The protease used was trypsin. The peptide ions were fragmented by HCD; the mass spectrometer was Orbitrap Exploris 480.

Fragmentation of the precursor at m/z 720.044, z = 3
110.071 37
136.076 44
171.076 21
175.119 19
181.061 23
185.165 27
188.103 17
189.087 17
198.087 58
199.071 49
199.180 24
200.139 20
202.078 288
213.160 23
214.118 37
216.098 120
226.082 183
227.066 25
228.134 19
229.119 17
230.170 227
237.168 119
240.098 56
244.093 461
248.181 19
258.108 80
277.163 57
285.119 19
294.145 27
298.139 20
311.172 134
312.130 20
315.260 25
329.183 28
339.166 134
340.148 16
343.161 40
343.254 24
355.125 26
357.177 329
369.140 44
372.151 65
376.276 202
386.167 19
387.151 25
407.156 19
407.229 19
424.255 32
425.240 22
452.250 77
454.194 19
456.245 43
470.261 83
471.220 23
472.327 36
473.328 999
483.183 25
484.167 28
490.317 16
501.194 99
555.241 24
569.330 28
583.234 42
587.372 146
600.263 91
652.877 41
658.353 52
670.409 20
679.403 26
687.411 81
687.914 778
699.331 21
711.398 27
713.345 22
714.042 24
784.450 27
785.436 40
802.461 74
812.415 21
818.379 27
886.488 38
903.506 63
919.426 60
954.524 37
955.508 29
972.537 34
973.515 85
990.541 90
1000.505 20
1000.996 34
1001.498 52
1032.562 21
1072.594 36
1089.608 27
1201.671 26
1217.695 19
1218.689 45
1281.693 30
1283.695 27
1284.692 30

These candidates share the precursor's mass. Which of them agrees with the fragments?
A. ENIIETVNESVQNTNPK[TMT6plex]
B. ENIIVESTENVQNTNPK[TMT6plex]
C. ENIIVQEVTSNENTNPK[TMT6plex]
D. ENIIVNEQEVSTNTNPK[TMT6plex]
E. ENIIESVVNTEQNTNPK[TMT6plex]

Best fit: D
b and y ions with a match: 8 for A, 9 for B, 9 for C, 13 for D and 8 for E.

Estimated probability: 99%
Peak identities:
ion	m/z
int. ST-H2O	171.076
int. IV-CO	185.165
int. ST	189.087
int. NI-CO	200.139
int. IV	213.160
int. VN	214.118
a2	216.098
b2-H2O	226.082
b2-NH3	227.066
int. NI	228.134
int. EV	229.119
whole tag	230.170
y2^2	237.168
int. EQ-H2O	240.098
b2	244.093
int. EQ	258.108
a3	329.183
b3-H2O	339.166
b3-NH3	340.148
int. VNE	343.161
b3	357.177
int. EQE-H2O	369.140
int. NEQ	372.151
y1	376.276
int. EQE	387.151
int. IVNE	456.245
b4	470.261
int. VNEQ	471.220
y2	473.328
int. NEQE	501.194
b5	569.330
y3	587.372
y4-H2O	670.409
precursor-H2O^3	714.042
y5-H2O	784.450
y5-NH3	785.436
y5	802.461
b7	812.415
y6-NH3	886.488
y6	903.506
y7-H2O	972.537
y7-NH3	973.515
y7	990.541
y8	1089.608